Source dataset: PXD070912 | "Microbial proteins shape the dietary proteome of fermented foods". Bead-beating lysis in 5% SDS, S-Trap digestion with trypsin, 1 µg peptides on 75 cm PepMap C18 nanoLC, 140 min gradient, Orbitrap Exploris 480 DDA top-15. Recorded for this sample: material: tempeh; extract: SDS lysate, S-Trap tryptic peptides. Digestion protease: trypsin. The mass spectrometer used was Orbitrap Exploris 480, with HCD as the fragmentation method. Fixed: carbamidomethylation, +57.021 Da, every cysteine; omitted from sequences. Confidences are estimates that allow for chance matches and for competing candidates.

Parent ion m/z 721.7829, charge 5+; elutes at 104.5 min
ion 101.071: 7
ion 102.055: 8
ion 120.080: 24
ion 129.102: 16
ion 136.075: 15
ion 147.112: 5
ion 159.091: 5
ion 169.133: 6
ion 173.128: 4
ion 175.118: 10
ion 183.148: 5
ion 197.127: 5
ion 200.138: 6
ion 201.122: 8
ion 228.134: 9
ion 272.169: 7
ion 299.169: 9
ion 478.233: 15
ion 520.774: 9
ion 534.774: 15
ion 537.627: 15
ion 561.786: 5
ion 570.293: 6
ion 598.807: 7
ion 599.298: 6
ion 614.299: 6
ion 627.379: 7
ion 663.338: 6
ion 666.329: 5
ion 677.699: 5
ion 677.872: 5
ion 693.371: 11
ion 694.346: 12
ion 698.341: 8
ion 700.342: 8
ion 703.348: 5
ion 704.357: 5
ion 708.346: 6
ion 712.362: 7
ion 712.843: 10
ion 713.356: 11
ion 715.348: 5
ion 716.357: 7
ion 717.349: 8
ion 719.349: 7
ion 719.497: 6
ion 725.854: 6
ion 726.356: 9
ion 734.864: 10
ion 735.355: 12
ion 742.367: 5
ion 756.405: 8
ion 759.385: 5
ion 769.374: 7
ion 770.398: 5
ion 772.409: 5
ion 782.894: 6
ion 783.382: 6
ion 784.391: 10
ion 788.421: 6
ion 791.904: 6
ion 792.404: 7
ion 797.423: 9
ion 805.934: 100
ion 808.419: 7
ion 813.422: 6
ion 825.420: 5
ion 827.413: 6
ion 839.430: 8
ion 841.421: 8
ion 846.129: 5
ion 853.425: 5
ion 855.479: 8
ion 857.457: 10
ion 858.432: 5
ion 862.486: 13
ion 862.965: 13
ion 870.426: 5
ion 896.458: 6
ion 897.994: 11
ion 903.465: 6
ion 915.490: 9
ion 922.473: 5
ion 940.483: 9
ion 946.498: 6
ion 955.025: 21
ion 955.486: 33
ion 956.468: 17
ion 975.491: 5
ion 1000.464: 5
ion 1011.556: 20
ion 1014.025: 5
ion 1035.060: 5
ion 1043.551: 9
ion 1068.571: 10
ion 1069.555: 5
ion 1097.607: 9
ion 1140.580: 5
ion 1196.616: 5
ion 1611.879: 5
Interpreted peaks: none made
Potential peptides: none found
Measured neutral mass: 3603.878 Da